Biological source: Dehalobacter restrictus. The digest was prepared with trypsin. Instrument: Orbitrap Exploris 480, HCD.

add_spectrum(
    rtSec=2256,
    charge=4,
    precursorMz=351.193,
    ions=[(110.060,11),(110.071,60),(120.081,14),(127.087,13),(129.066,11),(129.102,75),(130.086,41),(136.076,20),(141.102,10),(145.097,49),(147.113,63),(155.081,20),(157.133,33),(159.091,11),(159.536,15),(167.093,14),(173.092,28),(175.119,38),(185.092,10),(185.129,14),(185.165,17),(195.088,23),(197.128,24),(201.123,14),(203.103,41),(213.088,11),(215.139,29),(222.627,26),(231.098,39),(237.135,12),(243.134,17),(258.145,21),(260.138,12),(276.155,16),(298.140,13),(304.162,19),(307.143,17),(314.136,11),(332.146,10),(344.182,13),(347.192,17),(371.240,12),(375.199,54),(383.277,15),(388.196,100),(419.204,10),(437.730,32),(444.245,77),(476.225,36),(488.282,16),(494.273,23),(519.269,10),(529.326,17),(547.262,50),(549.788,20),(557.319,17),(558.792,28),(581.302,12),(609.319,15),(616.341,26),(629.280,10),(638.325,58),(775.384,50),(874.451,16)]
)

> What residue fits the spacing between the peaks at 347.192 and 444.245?
Taking the difference yields 97.053, in agreement with proline (P), residue mass 97.053.

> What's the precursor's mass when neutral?
Neutral mass: 1400.743 Da; formula: (m/z − 1.00728) × 4.

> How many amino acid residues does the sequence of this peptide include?
A total of 13 residues.

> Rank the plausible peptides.
IATEIVHGHPAEK, probability 99%

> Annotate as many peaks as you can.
[(110.071, "imm. H"), (129.102, "y(1)-18"), (130.086, "y(1)-17"), (145.097, "AT-28 internal"), (147.113, "y(1)"), (155.081, "AT-18 internal"), (157.133, "a(2)"), (167.093, "HG-28 internal"), (173.092, "AT internal"), (185.129, "b(2)"), (195.088, "HG internal"), (203.103, "TE-28 internal"), (213.088, "TE-18 internal"), (215.139, "EI-28 internal"), (222.627, "y(4)^2+"), (231.098, "TE internal"), (237.135, "VH internal"), (243.134, "EI internal"), (258.145, "y(2)-18"), (276.155, "y(2)"), (298.140, "PAE internal"), (332.146, "HGH internal"), (344.182, "TEI internal"), (347.192, "y(3)"), (388.196, "y(7)^2+"), (437.730, "y(8)^2+"), (444.245, "y(4)"), (494.273, "y(9)^2+"), (549.788, "y(10)-18^2+"), (558.792, "y(10)^2+"), (581.302, "y(5)"), (609.319, "y(11)^2+"), (638.325, "y(6)"), (775.384, "y(7)"), (874.451, "y(8)")]

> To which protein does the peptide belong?
Universal stress protein (GQ588_01625, A0A857DFY0), residues 81 to 93.